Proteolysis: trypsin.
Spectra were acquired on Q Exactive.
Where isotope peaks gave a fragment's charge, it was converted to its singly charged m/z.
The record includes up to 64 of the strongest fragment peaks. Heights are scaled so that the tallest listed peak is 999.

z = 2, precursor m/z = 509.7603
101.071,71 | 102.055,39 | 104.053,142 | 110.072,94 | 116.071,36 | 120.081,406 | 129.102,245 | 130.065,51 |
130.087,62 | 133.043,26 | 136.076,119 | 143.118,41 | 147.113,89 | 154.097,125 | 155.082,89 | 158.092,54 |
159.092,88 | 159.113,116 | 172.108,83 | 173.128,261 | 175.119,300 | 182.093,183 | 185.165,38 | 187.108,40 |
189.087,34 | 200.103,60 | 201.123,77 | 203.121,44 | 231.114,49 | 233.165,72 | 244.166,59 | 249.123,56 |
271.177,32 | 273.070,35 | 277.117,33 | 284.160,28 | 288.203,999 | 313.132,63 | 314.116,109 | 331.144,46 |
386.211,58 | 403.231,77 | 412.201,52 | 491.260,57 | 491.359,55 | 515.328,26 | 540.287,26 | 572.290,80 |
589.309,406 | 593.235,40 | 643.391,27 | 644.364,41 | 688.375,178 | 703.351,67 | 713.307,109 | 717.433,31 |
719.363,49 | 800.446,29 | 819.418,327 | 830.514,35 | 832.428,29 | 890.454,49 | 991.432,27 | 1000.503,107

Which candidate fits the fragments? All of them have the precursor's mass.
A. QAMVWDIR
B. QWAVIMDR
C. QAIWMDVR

Candidate A.

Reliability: confident
Marked peaks: [(175.12, "y(1)"), (288.20, "y(2)"), (403.23, "y(3)"), (589.31, "y(4)"), (688.38, "y(5)"), (819.42, "y(6)"), (890.45, "y(7)"), (200.10, "b(2)"), (331.14, "b(3)"), (158.09, "y(1)-NH3"), (271.18, "y(2)-NH3"), (182.09, "b(2)-H2O"), (313.13, "b(3)-H2O"), (314.12, "b(3)-NH3"), (412.20, "b(4)-H2O"), (713.31, "b(6)-H2O"), (101.07, "a(1)"), (172.11, "a(2)"), (203.12, "int(MV-CO)"), (231.11, "int(MV)"), (104.05, "immonium M"), (159.09, "immonium W")]